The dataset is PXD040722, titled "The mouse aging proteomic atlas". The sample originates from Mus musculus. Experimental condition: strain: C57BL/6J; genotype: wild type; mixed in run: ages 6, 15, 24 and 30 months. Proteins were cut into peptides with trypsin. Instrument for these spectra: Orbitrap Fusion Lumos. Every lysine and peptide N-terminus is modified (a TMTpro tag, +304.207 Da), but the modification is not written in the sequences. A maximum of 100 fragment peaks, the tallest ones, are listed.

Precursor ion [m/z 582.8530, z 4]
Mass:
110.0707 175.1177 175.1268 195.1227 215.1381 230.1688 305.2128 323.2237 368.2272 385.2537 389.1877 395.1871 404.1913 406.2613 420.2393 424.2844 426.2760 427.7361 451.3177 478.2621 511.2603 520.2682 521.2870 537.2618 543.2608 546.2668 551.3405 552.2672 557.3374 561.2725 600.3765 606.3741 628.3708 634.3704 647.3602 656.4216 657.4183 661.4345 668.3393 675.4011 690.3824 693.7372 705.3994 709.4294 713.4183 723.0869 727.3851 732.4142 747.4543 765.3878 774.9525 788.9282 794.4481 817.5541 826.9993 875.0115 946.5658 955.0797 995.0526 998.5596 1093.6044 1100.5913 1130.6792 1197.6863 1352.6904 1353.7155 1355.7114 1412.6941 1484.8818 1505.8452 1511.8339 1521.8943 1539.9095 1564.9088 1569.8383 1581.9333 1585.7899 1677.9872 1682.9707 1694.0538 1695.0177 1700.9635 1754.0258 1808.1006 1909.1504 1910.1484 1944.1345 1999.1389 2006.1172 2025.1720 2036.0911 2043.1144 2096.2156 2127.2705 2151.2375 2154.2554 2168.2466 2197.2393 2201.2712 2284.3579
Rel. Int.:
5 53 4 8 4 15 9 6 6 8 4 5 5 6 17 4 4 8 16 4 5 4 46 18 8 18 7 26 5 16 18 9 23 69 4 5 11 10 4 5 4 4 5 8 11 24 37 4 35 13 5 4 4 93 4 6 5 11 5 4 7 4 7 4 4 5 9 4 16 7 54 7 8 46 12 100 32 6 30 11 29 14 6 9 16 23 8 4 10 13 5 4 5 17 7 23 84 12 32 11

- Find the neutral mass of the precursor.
  Multiplying (m/z − 1.00728) by 4 gives a neutral mass of 2327.383 Da.

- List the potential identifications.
  DTILPPTRPTDKPLR (confidence 99%)

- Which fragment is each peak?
    175.1177 y1
  385.2537 y3
  817.5541 y4
  1130.6792 y7
  1484.8818 y10
  1581.9333 y11
  1695.0177 y12
  1808.1006 y13
  1909.1504 y14
  955.0797 y14++
  420.2393 b1
  521.2870 b2
  634.3704 b3
  747.4543 b4
  1511.8339 b11
  1944.1345 b12
  2154.2554 b14
  368.2272 y3-NH3
  1564.9088 y11-NH3
  1677.9872 y12-NH3
  946.5658 y14-NH3++
  606.3741 a3
  215.1381 internal TI
  305.2128 cleaved tag
  1910.1484 y14 M+1

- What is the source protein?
  Elongation factor 1-alpha 2 (Eef1a2, P62631), residues 233 to 247.

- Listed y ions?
  y1, y3, y4, y7, y10, y11, y12, y13 and y14.

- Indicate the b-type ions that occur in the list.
  b1, b2, b3, b4, b11, b12 and b14.

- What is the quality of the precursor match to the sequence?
  Taking 582.8528 as the calculated m/z, the error equals +0.3 ppm.